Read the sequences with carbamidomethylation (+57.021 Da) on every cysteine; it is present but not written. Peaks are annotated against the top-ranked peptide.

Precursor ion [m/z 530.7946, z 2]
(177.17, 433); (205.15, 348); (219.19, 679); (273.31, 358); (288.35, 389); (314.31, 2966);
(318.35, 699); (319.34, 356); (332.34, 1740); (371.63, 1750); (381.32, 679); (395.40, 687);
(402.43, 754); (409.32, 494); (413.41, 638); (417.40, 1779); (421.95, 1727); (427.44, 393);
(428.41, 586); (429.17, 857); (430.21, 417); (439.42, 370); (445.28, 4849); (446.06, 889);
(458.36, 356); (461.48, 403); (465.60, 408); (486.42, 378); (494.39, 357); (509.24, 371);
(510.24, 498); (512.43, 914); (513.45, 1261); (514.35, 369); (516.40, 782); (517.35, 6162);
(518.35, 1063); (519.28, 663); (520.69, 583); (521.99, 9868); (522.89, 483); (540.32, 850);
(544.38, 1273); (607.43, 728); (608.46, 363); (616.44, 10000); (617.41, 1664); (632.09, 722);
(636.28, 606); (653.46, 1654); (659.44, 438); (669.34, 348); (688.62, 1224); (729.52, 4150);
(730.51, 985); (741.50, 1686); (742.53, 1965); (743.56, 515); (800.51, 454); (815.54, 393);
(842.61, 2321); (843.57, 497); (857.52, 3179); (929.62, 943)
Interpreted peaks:
y(2) +LR	288.35
y(3) +N	402.43
y(4) +D	517.35
y(5) +V	616.44
y(6) +L	729.52
y(7) +L	842.61
y(7)++	421.95
y(8) +S	929.62
b(2) +MS	219.19
b(3) +L	332.34
b(4) +L	445.28
b(5) +V	544.38
b(6) +D	659.44
b(3)-H2O	314.31
a(5)	516.40
prec-H2O++	521.99
y(4) isotope	518.35
y(5) isotope	617.41
y(6) isotope	730.51
y(7) isotope	843.57
Interpretation: MSLLVDNLR
Conf.: very high, 99%
Not ruled out: none found
Formula: C45H81N13O14S | Explained intensity: 61% | Backbone bonds with an ion: 7 of 8 | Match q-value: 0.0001 | Measured neutral mass: 1059.575 Da

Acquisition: Source species: Magallana gigas. Protease used: trypsin. The fragment scans are low resolution (about ±0.5 m/z).